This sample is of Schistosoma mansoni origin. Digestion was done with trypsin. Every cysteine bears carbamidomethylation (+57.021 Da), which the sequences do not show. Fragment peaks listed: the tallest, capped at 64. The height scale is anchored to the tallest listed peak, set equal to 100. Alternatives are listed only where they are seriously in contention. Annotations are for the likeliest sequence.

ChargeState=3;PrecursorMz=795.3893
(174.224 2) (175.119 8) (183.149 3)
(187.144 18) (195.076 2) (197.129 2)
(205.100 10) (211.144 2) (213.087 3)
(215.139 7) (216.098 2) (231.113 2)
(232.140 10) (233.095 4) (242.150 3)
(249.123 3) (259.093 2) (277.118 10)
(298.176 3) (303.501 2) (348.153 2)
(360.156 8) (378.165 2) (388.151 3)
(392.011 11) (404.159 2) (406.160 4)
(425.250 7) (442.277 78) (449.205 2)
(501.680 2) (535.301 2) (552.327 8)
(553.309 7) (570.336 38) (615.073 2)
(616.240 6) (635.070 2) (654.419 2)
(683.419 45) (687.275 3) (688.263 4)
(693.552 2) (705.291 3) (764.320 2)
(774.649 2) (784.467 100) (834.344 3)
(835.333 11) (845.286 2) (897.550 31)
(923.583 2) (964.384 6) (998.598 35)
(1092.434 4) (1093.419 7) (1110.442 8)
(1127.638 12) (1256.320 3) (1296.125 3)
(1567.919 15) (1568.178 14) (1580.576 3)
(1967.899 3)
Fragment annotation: 175.119 is y(1) +R; 232.140 is y(2) +G; 442.277 is y(4) +PI; 570.336 is y(5) +Q; 683.419 is y(6) +L; 784.467 is y(7) +T; 897.550 is y(8) +I; 998.598 is y(9) +T; 1127.638 is y(10) +E; 233.095 is b(2) +TM; 404.159 is b(4) +GN; 705.291 is b(7) +TEA; 1110.442 is b(10) +FEE; 425.250 is y(4)-NH3; 553.309 is y(5)-NH3; 616.240 is b(6)-H2O; 687.275 is b(7)-H2O; 688.263 is b(7)-NH3; 834.344 is b(8)-H2O; 835.333 is b(8)-NH3; 1092.434 is b(10)-H2O; 1093.419 is b(10)-NH3; 205.100 is a(2); 183.149 is PI-CO internal; 187.144 is TI-CO internal; 197.129 is TI-H2O internal; 211.144 is PI internal; 215.139 is TI internal; 216.098 is NT internal; 242.150 is LQ internal; 249.123 is FE-CO internal; 259.093 is EE internal; 277.118 is FE internal; 348.153 is EAF internal; 360.156 is FET-H2O internal; 378.165 is FET internal; 388.151 is FEE-H2O internal; 406.160 is FEE internal; 449.205 is TEAF internal
Matches: {"TMGNTEAFEEFETITLQPIGR": "firm"}
Calculated monoisotopic mass: 2383.1366 Da | Matched intensity: 83% | Backbone bonds with an ion: 13 of 20 | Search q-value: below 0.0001 | Measured neutral mass: 2383.146 Da | Order taken from the database: T1-M2, G3-N4, T5-A7, F8-E10, P18-I19